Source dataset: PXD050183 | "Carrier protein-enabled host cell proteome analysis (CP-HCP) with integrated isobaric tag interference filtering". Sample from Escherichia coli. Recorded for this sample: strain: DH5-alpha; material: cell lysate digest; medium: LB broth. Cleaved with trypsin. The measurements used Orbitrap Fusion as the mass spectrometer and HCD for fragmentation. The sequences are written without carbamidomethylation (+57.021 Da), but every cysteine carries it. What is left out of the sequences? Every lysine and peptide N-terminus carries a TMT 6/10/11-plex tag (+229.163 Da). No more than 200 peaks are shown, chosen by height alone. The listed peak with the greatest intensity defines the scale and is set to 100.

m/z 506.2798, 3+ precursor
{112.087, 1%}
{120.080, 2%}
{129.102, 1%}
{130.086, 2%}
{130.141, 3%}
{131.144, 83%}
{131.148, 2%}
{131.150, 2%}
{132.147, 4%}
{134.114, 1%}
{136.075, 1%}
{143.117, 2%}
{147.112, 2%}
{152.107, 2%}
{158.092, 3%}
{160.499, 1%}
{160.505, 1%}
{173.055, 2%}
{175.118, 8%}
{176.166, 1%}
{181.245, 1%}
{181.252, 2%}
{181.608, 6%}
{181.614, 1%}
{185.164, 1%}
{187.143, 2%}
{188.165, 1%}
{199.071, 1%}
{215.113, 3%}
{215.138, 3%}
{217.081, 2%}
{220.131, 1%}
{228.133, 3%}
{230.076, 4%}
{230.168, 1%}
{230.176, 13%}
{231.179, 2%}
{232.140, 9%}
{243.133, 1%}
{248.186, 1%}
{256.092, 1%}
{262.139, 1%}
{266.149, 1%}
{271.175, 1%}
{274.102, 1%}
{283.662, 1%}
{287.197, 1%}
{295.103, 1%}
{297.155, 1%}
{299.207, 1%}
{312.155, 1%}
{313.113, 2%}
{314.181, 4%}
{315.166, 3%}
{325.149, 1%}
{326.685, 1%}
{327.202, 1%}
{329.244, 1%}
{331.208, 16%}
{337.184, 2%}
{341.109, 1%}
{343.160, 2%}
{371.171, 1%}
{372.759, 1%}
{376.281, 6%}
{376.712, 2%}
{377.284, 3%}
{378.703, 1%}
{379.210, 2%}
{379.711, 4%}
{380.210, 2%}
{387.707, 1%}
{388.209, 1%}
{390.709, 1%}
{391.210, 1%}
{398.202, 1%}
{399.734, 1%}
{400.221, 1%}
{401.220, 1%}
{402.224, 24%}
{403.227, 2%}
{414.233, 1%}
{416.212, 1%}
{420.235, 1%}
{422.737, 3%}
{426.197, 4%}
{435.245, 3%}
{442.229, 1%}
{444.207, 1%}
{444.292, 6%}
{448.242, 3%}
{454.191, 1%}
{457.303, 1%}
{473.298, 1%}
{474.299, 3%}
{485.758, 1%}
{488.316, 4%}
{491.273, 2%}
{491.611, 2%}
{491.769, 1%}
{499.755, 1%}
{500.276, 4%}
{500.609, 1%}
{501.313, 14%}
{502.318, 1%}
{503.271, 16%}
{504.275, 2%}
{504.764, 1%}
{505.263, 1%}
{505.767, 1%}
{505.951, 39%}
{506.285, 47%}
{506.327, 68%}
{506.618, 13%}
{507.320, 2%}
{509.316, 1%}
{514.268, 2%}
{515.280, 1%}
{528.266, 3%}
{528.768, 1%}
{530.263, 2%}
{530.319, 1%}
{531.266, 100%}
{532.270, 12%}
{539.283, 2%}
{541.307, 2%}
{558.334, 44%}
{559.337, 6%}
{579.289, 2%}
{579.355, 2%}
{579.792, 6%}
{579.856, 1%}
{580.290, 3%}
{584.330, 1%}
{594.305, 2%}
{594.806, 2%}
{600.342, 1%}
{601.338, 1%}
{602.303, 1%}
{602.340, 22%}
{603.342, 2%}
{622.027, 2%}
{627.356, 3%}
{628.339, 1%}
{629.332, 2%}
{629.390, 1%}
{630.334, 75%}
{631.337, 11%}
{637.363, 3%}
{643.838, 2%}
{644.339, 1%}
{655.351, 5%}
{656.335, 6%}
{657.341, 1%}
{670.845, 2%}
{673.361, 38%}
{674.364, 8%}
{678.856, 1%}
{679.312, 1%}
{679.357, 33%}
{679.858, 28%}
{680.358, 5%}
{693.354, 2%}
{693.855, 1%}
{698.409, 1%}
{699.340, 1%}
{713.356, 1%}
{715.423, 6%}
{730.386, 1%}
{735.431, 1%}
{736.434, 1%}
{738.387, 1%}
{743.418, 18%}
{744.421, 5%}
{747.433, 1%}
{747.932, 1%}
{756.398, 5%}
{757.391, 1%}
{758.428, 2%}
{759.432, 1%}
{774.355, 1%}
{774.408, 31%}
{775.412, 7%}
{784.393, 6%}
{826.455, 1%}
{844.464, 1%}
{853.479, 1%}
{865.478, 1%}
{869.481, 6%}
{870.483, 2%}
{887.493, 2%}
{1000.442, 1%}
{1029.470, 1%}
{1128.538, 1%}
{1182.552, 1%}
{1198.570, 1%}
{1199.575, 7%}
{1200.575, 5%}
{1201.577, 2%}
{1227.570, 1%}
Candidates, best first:
  GDEVLTN[Deamidated]GGLVGR (firm, 99%)
Molecular formula: C61[13C]4H110N17[15N]O23; Calculated mass: 1515.8096 Da; Precursor mass error: +5.3 ppm; Protein: Sec translocon accessory complex subunit YajC (yajC, P0ADZ9); Residues: 59-71; Taxon: Escherichia coli; Neutral mass: 1515.818 Da; Order not shown by the fragments: G1-V4
Annotation: 175.12 -> y1 | 232.14 -> y2 | 331.21 -> y3 | 444.29 -> y4 | 501.31 -> y5 | 558.33 -> y6 | 673.36 -> y7 | 337.18 -> y7²⁺ | 774.41 -> y8 | 387.71 -> y8²⁺ | 887.49 -> y9 | 630.33 -> b4 | 743.42 -> b5 | 844.46 -> b6 | 158.09 -> y1-NH3 | 215.11 -> y2-NH3 | 314.18 -> y3-NH3 | 541.31 -> y6-NH3 | 656.34 -> y7-NH3 | 756.40 -> y8-H2O | 378.70 -> y8-H2O²⁺ | 869.48 -> y9-H2O | 435.25 -> y9-H2O²⁺ | 826.46 -> b6-H2O | 500.28 -> prec-H2O³⁺ | 173.06 -> internal-N[Deamidated]G | 187.14 -> internal-LT-CO | 199.07 -> internal-TN[Deamidated]-H2O | 215.14 -> internal-LT | 217.08 -> internal-TN[Deamidated] | 228.13 -> internal-GGL | 230.08 -> internal-N[Deamidated]GG | 256.09 -> internal-TN[Deamidated]G-H2O | 274.10 -> internal-TN[Deamidated]G | 327.20 -> internal-GGLV | 343.16 -> internal-N[Deamidated]GGL | 112.09 -> immonium R-NH3 | 230.17 -> intact tag | 130.14 -> reporter ion | 131.14 -> reporter ion | 131.15 -> reporter ion | 131.15 -> reporter ion | 132.15 -> reporter ion iso1 | 388.21 -> y8²⁺ iso1 | 500.61 -> prec-H2O³⁺ iso1 | 502.32 -> y5 iso1 | 559.34 -> y6 iso1 | 631.34 -> b4 iso1 | 657.34 -> y7-NH3 iso1 | 674.36 -> y7 iso1 | 744.42 -> b5 iso1 | 775.41 -> y8 iso1 | 870.48 -> y9-H2O iso1